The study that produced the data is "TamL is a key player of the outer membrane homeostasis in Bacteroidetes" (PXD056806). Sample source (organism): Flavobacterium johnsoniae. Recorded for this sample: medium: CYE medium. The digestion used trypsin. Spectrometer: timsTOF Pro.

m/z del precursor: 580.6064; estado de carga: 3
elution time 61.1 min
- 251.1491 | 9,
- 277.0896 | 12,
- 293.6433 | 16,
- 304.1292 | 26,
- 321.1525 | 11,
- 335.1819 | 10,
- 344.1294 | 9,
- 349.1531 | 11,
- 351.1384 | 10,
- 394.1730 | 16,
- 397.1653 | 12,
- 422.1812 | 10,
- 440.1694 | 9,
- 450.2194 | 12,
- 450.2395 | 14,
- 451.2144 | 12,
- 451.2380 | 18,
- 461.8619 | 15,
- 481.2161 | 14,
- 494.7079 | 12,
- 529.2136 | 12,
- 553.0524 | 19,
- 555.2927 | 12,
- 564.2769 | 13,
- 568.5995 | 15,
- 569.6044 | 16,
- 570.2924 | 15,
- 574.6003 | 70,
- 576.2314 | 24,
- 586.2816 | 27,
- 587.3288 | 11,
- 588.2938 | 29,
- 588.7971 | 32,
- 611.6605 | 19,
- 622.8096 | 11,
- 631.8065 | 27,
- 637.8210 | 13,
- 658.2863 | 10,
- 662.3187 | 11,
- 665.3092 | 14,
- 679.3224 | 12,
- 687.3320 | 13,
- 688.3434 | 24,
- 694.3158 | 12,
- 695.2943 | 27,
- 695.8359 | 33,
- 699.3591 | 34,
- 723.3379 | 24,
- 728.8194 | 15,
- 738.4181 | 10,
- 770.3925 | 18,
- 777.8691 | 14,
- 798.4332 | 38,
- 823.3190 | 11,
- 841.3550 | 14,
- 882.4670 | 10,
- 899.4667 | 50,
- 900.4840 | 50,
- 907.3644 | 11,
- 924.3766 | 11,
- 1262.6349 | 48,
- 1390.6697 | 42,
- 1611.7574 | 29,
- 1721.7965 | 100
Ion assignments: 586.2816 y5 | 293.6433 y5(2+) | 699.3591 y6 | 798.4332 y7 | 899.4667 y8 | 450.2395 y8(2+) | 588.2938 y10(2+) | 1262.6349 y11 | 631.8065 y11(2+) | 777.8691 y13(2+) | 1611.7574 y14 | 349.1531 b3 | 882.4670 y8-NH3 | 622.8096 y11-H2O(2+) | 687.3320 y12-H2O(2+) | 823.3190 b7-H2O | 924.3766 b8-H2O | 694.3158 b12-H2O(2+) | 321.1525 a3 | 574.6003 precursor-H2O(3+) | 440.1694 HNGM internal | 588.7971 y10(2+) isotope
Possible identities:
  QGYESFETVLHNGMK (confident, 99%)
PTMs: none; Calculated monoisotopic mass: 1738.7985 Da; Precursor mass error: -0.6 ppm; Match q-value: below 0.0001; Species: Flavobacterium johnsoniae; Measured neutral mass: 1738.797 Da; Order taken from the database: F6-E7, H11-K15